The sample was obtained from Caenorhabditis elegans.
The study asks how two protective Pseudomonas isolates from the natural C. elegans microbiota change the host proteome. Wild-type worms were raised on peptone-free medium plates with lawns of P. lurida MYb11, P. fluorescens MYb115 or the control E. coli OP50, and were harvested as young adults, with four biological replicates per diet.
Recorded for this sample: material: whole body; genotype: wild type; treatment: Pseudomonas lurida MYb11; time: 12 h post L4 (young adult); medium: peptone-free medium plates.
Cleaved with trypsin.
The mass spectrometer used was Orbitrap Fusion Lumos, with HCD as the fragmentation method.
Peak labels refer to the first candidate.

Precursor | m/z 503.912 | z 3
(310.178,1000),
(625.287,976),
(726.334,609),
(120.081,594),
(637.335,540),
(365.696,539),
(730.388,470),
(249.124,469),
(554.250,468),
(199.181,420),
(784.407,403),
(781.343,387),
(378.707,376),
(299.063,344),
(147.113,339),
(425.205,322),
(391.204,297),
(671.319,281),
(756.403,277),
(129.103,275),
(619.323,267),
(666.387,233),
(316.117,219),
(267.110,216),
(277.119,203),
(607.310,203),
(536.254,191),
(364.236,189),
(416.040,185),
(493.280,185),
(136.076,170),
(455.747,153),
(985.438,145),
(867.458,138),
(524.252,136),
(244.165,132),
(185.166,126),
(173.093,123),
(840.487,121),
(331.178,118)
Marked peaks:
y1 +K	147.113
y2 +Y	310.178
y3 +D	425.205
y4 +E	554.250
y5 +A	625.287
y6 +T	726.334
b3 +IIH	364.236
b4 +E	493.280
b6 +SG	637.335
b7 +F	784.407
y1-H2O	129.103
b6-H2O	619.323
a2	199.181
a7	756.403
TA internal	173.093
FT internal	249.124
HE internal	267.110
AED internal	316.117
immonium F	120.081
immonium Y	136.076
First choice: IIHESGFTAEDYK
How sure: near certain
PTMs: none | Calculated monoisotopic mass: 1508.7147 Da | Intensity explained: 63% | Bond coverage: 9 of 12 | Protein's organism: Caenorhabditis elegans | Neutral mass: 1508.714 Da | Residues the ladder does not order: I1-H3, S5-G6